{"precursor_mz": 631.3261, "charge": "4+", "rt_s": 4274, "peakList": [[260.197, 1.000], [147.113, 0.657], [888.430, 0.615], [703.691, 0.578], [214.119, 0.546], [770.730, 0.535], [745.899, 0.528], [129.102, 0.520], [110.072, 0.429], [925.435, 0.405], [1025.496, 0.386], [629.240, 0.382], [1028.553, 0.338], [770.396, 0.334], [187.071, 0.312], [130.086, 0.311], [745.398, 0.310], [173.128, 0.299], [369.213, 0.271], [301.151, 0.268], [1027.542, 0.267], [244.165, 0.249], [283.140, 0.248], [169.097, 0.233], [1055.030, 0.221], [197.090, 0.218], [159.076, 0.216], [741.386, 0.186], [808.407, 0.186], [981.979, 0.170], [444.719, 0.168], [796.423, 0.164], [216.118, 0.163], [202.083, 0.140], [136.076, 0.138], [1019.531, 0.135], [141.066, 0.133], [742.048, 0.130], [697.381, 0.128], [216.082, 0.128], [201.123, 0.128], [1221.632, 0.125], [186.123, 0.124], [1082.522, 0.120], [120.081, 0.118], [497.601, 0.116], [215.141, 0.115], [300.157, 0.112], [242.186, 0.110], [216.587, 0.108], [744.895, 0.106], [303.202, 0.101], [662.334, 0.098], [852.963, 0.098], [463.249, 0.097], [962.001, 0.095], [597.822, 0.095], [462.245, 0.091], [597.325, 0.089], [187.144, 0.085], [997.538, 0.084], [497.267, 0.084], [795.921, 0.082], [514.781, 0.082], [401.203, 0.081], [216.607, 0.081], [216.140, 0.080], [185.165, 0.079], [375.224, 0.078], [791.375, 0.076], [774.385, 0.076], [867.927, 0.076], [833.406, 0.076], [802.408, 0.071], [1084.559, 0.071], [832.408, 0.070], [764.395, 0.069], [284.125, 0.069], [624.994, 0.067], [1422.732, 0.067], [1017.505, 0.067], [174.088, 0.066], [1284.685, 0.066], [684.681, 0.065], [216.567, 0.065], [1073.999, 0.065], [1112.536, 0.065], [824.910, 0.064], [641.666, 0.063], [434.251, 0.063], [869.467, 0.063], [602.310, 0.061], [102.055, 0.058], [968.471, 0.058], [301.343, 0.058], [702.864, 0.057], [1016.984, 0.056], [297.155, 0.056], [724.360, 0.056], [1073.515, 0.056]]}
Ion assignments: 147.11 (y(1)); 260.20 (y(2)); 375.22 (y(3)); 662.33 (y(6)); 791.38 (y(7)); 888.43 (y(8)); 444.72 (y(8)(2+)); 1025.50 (y(9)); 962.00 (y(17)(2+)); 641.67 (y(17)(3+)); 684.68 (y(18)(3+)); 1055.03 (y(19)(2+)); 703.69 (y(19)(3+)); 741.39 (y(20)(3+)); 770.40 (y(21)(3+)); 808.41 (y(22)(3+)); 214.12 (b(2)); 301.15 (b(3)); 129.10 (y(1)-H2O); 130.09 (y(1)-NH3); 242.19 (y(2)-H2O); 197.09 (b(2)-NH3); 283.14 (b(3)-H2O); 284.13 (b(3)-NH3); 697.38 (b(13)-NH3(2+)); 186.12 (a(2)); 141.07 (SA-H2O internal); 159.08 (SA internal); 173.13 (SL-CO internal); 174.09 (NS-CO internal); 187.07 (GE internal); 201.12 (SL internal); 202.08 (NS internal); 300.16 (LGE internal); 401.20 (LGET internal); 629.24 (PESAED internal); 102.06 (Imm-E); 110.07 (Imm-H); 770.73 (y(21)(3+) 13C)
Peptide candidates:
  VNSLGETAQRLIQSHPESAEDLK (99%)
Molecular formula: C106H176N32O39 | Bond coverage: 13 of 22 | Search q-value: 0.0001 | Protein match: Spectrin alpha chain, non-erythrocytic 1 (Sptan1, P16546) | Position in protein: 1289-1311 | Measured neutral mass: 2521.275 Da

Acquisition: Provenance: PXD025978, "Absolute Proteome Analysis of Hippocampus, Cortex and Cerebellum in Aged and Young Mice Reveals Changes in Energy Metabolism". Taxon: Mus musculus. Digested with trypsin. Fragmentation: HCD; instrument: Q Exactive HF.